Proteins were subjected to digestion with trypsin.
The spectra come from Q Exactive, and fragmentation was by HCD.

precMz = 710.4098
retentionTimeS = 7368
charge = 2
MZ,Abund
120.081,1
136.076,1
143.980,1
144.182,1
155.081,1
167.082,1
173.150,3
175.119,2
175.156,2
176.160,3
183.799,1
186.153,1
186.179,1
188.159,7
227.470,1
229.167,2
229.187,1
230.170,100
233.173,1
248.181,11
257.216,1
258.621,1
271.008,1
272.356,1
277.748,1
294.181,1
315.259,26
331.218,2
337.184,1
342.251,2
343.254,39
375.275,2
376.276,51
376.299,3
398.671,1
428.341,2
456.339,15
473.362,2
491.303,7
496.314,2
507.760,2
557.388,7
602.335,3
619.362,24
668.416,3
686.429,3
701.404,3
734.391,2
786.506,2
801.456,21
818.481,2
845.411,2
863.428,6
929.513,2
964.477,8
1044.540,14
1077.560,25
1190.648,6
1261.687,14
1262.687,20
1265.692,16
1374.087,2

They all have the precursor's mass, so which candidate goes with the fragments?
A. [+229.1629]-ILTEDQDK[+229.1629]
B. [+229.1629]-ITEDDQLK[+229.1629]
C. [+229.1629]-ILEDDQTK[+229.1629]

Candidate A.

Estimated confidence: very high, 99%
Assigned peaks: 230.170 [cleaved tag], 315.259 [a1], 343.254 [b1], 376.276 [y1], 428.341 [a2], 456.339 [b2], 491.303 [y2], 557.388 [b3], 602.335 [y3-NH3], 619.362 [y3], 668.416 [b4-H2O], 686.429 [b4], 701.404 [precursor-H2O²⁺], 734.391 [y4], 801.456 [b5], 863.428 [y5], 929.513 [b6], 964.477 [y6], 1044.540 [b7], 1077.560 [y7]